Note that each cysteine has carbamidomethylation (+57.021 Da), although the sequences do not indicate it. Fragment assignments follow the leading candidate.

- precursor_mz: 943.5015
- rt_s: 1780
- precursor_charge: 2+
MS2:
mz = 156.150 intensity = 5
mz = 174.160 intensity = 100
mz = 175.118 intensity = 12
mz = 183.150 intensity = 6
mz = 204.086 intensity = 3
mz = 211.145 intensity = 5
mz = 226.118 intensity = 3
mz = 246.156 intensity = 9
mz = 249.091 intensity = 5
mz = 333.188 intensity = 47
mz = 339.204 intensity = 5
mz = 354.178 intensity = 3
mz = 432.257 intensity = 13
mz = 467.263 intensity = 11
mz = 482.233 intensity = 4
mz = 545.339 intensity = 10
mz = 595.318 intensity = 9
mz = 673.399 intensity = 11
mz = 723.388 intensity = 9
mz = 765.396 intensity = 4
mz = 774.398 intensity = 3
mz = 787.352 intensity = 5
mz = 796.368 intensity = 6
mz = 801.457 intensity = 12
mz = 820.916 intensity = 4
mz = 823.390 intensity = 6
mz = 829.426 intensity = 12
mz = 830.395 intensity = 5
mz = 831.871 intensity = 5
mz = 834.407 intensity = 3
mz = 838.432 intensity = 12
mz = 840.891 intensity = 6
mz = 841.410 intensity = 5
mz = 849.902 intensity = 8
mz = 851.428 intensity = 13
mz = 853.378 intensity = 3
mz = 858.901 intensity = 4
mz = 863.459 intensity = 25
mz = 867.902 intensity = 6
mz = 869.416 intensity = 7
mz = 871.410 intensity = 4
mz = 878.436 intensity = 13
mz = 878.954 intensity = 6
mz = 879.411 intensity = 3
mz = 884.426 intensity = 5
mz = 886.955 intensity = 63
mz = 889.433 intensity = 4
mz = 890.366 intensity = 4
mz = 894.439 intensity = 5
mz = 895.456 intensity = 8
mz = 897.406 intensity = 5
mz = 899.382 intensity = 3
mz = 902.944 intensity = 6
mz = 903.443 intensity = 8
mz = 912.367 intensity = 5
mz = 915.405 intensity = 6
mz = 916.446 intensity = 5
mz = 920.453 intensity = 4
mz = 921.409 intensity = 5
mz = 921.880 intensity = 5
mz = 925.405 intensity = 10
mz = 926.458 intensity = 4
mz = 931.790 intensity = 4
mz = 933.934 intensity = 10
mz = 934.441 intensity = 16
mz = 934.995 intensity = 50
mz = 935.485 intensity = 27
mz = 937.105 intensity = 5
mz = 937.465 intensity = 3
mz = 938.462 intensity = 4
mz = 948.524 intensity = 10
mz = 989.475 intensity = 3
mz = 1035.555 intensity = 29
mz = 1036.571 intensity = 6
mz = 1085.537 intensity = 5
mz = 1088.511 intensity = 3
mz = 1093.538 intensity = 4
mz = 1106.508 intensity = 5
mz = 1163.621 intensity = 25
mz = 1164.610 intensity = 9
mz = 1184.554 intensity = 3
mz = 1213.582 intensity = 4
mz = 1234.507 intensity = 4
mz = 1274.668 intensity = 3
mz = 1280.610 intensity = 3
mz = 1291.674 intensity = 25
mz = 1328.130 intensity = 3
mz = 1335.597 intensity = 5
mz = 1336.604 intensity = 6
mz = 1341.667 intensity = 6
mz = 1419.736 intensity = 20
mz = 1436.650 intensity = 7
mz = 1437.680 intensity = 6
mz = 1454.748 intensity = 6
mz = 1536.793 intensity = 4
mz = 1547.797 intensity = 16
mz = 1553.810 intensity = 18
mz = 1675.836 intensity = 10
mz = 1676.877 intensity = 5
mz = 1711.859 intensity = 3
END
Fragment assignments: 175.118 is y1 | 246.156 is y2 | 333.188 is y3 | 432.257 is y4 | 545.339 is y5 | 673.399 is y6 | 801.457 is y7 | 948.524 is y8 | 1035.555 is y9 | 1163.621 is y10 | 1291.674 is y11 | 1419.736 is y12 | 1547.797 is y13 | 774.398 is y13(2+) | 1675.836 is y14 | 838.432 is y14(2+) | 886.955 is y15(2+) | 211.145 is b2 | 339.204 is b3 | 467.263 is b4 | 595.318 is b5 | 723.388 is b6 | 851.428 is b7 | 938.462 is b8 | 1085.537 is b9 | 1213.582 is b10 | 1341.667 is b11 | 1454.748 is b12 | 1553.810 is b13 | 1711.859 is b15 | 1274.668 is y11-NH3 | 765.396 is y13-H2O(2+) | 829.426 is y14-H2O(2+) | 878.436 is y15-NH3(2+) | 834.407 is b7-NH3 | 920.453 is b8-H2O | 1536.793 is b13-NH3 | 183.150 is a2 | 934.995 is p-NH3(2+) | 226.118 is internal PQ | 354.178 is internal PQQ | 482.233 is internal PQQQ
Leading candidate: LPQQQQQSFQQLVSAR 99%
Modified residues: none
Precursor error: +4.2 ppm
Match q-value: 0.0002
Source protein: Prospero homeobox protein 1 (Prox1, P48437)
Taxon: Mus musculus
Neutral mass: 1884.988 Da
Order taken from the database: none

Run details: The sample analysed here came from Mus musculus. Enzyme: trypsin. Precursors were fragmented using HCD; instrument: Orbitrap Exploris 480.